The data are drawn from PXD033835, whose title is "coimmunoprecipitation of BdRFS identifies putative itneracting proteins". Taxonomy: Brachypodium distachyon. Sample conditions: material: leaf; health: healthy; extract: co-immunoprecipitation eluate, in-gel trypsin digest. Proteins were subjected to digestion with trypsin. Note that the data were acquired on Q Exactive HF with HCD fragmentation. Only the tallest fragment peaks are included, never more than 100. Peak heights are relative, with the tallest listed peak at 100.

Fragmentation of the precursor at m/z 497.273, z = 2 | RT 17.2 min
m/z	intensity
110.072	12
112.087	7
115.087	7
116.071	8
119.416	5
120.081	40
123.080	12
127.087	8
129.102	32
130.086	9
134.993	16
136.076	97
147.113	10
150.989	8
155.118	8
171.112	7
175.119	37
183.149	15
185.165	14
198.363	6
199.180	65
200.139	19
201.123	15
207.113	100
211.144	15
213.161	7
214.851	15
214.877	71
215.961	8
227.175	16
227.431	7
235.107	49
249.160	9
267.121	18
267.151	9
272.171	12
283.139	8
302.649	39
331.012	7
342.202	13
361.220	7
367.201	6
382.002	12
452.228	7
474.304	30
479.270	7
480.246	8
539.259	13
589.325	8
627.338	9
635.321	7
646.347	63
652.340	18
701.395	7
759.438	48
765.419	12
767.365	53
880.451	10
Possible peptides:
* LLDISYNR 50%
* LLDLSYNR 50%
Fragment ions for the first candidate:
* 136.076 = imm. Y
* 199.180 = a2
* 767.365 = y6
* 175.119 = y1
* 652.340 = y5
* 227.175 = b2
* 539.259 = y4
* 342.202 = b3
* 880.451 = y7
* 112.087 = imm. R-NH3
* 635.321 = y5-NH3
* 452.228 = y3